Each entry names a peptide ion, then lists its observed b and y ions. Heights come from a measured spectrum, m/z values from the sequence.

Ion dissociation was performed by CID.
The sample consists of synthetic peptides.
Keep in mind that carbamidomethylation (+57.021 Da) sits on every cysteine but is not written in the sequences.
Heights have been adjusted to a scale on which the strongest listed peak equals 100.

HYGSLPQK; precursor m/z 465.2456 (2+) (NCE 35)
147.113 / 4% y1
223.095 / 1% b4²⁺
243.158 / 1% y4²⁺
275.171 / 2% y2
279.637 / 1% b5²⁺
301.130 / 67% b2
315.184 / 1% y6²⁺
328.164 / 2% b6²⁺
358.151 / 2% b3
372.224 / 26% y3
392.193 / 1% b7²⁺
396.716 / 1% y7²⁺
445.183 / 3% b4
485.308 / 2% y4
558.267 / 26% b5
572.340 / 3% y5
629.362 / 100% y6
655.320 / 4% b6
783.378 / 16% b7
792.425 / 47% y7

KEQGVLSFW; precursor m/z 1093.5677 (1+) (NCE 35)
352.166 / 2% y2
386.203 / 2% b3
439.198 / 3% y3
443.225 / 2% b4
542.293 / 15% b5
552.282 / 3% y4
651.350 / 1% y5
655.377 / 33% b6
708.372 / 3% y6
742.409 / 30% b7
836.430 / 13% y7
889.478 / 100% b8
965.473 / 6% y8

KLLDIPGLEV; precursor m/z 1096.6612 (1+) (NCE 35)
355.270 / 9% b3
360.213 / 1% y3
417.234 / 1% y4
470.297 / 13% b4
514.287 / 68% y5
583.381 / 100% b5
627.371 / 37% y6
680.434 / 3% b6
737.456 / 11% b7
742.398 / 1% y7
850.540 / 61% b8
855.482 / 2% y8
968.566 / 2% y9
979.582 / 74% b9

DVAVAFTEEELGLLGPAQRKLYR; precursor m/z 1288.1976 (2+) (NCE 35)
385.208 / 3% b4
451.266 / 12% y3
456.245 / 8% b5
579.361 / 29% y4
603.314 / 7% b6
686.415 / 18% y12²⁺
704.361 / 7% b7
735.462 / 15% y5
742.957 / 100% y13²⁺
833.404 / 6% b8
863.521 / 34% y6
934.558 / 6% y7
936.521 / 17% y16²⁺
962.447 / 6% b9
1031.611 / 14% y8
1088.632 / 35% y9
1091.489 / 15% b10
1119.610 / 9% b21²⁺
1181.150 / 4% y21²⁺
1201.142 / 17% b22²⁺
1201.716 / 40% y10
1204.573 / 10% b11
1261.595 / 12% b12

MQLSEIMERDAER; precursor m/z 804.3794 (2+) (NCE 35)
260.106 / 11% b2
304.162 / 2% y2
373.190 / 10% b3
375.199 / 48% y3
388.188 / 2% y6²⁺
453.709 / 1% y7²⁺
460.222 / 2% b4
490.226 / 13% y4
510.251 / 21% y8²⁺
574.772 / 3% y9²⁺
589.265 / 2% b5
617.284 / 2% b10²⁺
618.288 / 5% y10²⁺
646.327 / 11% y5
652.802 / 2% b11²⁺
674.830 / 14% y11²⁺
702.349 / 4% b6
717.324 / 4% b12²⁺
738.859 / 5% y12²⁺
775.369 / 3% y6
833.390 / 3% b7
906.410 / 4% y7
962.432 / 3% b8
1019.494 / 8% y8
1118.533 / 9% b9
1148.536 / 2% y9
1233.560 / 100% b10
1235.568 / 8% y10
1304.597 / 7% b11
1348.653 / 2% y11
1433.640 / 39% b12

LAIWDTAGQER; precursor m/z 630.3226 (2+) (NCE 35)
185.128 / 4% b2
280.643 / 1% y5²⁺
298.213 / 18% b3
304.162 / 12% y2
331.167 / 1% y6²⁺
388.680 / 1% y7²⁺
432.220 / 10% y3
481.720 / 10% y8²⁺
484.292 / 22% b4
489.242 / 57% y4
538.262 / 82% y9²⁺
560.279 / 26% y5
573.781 / 5% y10²⁺
599.319 / 22% b5
661.326 / 41% y6
700.366 / 9% b6
771.404 / 21% b7
776.353 / 83% y7
828.425 / 5% b8
956.484 / 10% b9
962.433 / 100% y8
1075.517 / 18% y9
1085.526 / 6% b10
1146.554 / 2% y10

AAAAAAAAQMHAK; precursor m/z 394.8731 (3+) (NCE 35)
143.081 / 8% b2
147.113 / 1% y1
214.119 / 2% b3
218.150 / 1% y2
243.628 / 1% y4²⁺
285.156 / 2% b4
307.658 / 1% y5²⁺
343.176 / 1% y6²⁺
355.209 / 1% y3
356.193 / 1% b5
378.695 / 1% y7²⁺
414.213 / 3% y8²⁺
427.230 / 1% b6
449.732 / 8% y9²⁺
483.235 / 1% b11²⁺
485.250 / 9% y10²⁺
486.249 / 7% y4
498.267 / 1% b7
518.753 / 1% b12²⁺
520.769 / 100% y11²⁺
556.287 / 5% y12²⁺
569.304 / 1% b8
614.308 / 1% y5
685.345 / 1% y6
756.382 / 1% y7
827.419 / 1% y8
828.403 / 1% b10
898.456 / 1% y9
965.462 / 1% b11

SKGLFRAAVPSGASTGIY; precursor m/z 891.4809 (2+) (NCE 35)
295.165 / 1% y2
352.187 / 1% y3
386.240 / 1% b4
453.234 / 1% y4
514.306 / 1% b10²⁺
533.308 / 1% b5
540.266 / 2% y5
586.333 / 1% b12²⁺
611.304 / 1% y6
621.851 / 1% b13²⁺
625.330 / 1% y13²⁺
665.367 / 2% b14²⁺
668.325 / 1% y7
689.409 / 2% b6
715.891 / 8% b15²⁺
744.402 / 14% b16²⁺
755.357 / 1% y8
755.407 / 1% y15²⁺
760.446 / 2% b7
783.917 / 1% y16²⁺
800.944 / 68% b17²⁺
831.484 / 9% b8
852.410 / 74% y9
930.552 / 100% b9
951.478 / 8% y10
1022.515 / 1% y11
1027.605 / 2% b10
1093.552 / 1% y12
1114.637 / 2% b11
1171.658 / 1% b12
1242.695 / 7% b13
1249.654 / 2% y13
1329.727 / 2% b14
1396.722 / 2% y14
1430.775 / 1% b15
1487.797 / 1% b16
1509.806 / 1% y15
1566.828 / 2% y16
1600.881 / 1% b17

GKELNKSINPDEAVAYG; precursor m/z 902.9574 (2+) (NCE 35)
310.140 / 2% y3
315.166 / 1% b3
409.208 / 3% y4
428.250 / 3% b4
480.245 / 3% y5
541.304 / 9% b10²⁺
542.293 / 8% b5
609.288 / 7% y6
632.314 / 3% y12²⁺
663.338 / 3% b12²⁺
670.388 / 10% b6
689.336 / 1% y13²⁺
698.857 / 16% b13²⁺
724.315 / 2% y7
748.391 / 51% b14²⁺
757.420 / 7% b7
783.910 / 90% b15²⁺
810.399 / 94% y15²⁺
821.368 / 22% y8
865.441 / 100% b16²⁺
870.504 / 34% b8
874.447 / 14% y16²⁺
935.411 / 4% y9
984.547 / 39% b9
1048.495 / 1% y10
1081.600 / 1% b10
1135.527 / 3% y11
1196.627 / 10% b11
1263.622 / 2% y12
1325.670 / 5% b12
1377.664 / 2% y13
1396.707 / 9% b13
1490.749 / 1% y14
1495.775 / 2% b14
1619.791 / 1% y15